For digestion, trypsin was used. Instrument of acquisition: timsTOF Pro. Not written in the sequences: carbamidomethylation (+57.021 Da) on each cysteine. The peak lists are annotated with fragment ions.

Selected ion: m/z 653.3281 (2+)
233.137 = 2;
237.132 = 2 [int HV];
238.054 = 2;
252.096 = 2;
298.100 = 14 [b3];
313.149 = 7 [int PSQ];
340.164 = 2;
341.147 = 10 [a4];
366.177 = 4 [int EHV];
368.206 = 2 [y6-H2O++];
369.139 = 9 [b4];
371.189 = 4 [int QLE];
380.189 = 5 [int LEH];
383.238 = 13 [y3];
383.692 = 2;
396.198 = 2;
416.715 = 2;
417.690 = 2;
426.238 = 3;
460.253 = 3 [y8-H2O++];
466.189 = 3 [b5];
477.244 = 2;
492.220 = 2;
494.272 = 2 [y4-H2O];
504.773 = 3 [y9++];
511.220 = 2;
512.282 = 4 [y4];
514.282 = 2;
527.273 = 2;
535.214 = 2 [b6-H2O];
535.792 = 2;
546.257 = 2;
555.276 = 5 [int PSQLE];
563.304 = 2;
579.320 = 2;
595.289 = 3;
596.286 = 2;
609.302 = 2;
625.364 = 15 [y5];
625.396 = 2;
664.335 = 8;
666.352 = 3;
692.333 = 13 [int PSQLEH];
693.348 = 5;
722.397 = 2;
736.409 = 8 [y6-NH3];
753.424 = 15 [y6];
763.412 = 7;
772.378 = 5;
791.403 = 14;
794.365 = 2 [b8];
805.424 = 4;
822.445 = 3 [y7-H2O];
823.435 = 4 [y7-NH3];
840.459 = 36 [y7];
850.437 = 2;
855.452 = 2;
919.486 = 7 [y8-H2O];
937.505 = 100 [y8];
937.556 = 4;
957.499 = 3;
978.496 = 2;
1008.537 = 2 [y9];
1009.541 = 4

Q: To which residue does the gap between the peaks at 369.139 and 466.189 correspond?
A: Peak-to-peak difference 97.050; matches proline (P), residue mass 97.053.

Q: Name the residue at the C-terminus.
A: Lysine, symbol K.

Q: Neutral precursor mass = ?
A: Subtract 1.00728 from the m/z and multiply the result by 2: 1304.642 Da.

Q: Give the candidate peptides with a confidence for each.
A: [Gln->pyro-Glu]-QADAPSQLEHVK
Confidence in the match: 99%

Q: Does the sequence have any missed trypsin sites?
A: Missed cleavages: none.

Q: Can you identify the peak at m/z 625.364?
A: The peak at m/z 625.364 belongs to y5, i.e. the last 5 residues (LEHVK), charge 1+.